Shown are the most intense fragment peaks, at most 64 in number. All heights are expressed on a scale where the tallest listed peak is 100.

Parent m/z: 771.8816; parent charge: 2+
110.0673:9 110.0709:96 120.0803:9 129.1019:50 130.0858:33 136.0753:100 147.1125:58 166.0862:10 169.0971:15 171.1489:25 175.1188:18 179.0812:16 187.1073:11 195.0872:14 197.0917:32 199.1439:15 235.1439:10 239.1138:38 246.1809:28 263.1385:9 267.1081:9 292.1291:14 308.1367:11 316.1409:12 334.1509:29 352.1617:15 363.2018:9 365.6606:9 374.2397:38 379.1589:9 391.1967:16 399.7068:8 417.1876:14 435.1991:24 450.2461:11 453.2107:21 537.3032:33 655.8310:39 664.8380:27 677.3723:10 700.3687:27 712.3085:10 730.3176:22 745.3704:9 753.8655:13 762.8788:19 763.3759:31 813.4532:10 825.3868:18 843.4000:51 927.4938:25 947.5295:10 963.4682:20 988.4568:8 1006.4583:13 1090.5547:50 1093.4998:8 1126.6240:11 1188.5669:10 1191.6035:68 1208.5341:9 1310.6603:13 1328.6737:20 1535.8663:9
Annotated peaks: y1 +K 147.1125, y2 +V 246.1809, y4 +GA 374.2397, y5 +Y 537.3032, y6 +Y 700.3687, y7 +I 813.4532, y8 +N 927.4938, y9 +Y 1090.5547, y10 +T 1191.6035, y11 +H 1328.6737, y11²⁺ 664.8380, b3 +[Acetyl]-ATH 352.1617, b4 +T 453.2107, b6 +YN 730.3176, b6²⁺ 365.6606, b7 +I 843.4000, b8 +Y 1006.4583, y1-H2O 129.1019, y1-NH3 130.0858, y11-H2O 1310.6603, y11-H2O²⁺ 655.8310, b2-H2O 197.0917, b3-H2O 334.1509, b4-H2O 435.1991, b6-H2O 712.3085, b7-H2O 825.3868, b8-H2O 988.4568, b10-H2O 1208.5341, a2 187.1073, prec-H2O²⁺ 762.8788, prec-NH3²⁺ 763.3759, int(TH) 239.1138, int(YGA) 292.1291, int(TYN) 379.1589, int(YNI) 391.1967, immonium H 110.0709, immonium Y 136.0753
Potential peptides:
1. [Acetyl]-ATHTYNIYYGAVK 0.85
Modified residues: acetylation on the N-terminus
Calculated monoisotopic mass: 1541.7514 Da
Precursor mass error: -1.8 ppm
Matched intensity: 77%
Bonds covered: 10 of 12
Observed mass: 1541.749 Da

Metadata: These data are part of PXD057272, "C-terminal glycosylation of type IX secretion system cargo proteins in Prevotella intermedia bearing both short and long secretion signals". This sample is of Prevotella intermedia ATCC 25611 = DSM 20706 origin. Experimental condition: strain: ATCC 25611; medium: brain-heart infusion and tryptic soy broth with hemin, vitamin K and cysteine; time: 24 h growth. For digestion, trypsin was used. Data were collected on Orbitrap Fusion Lumos.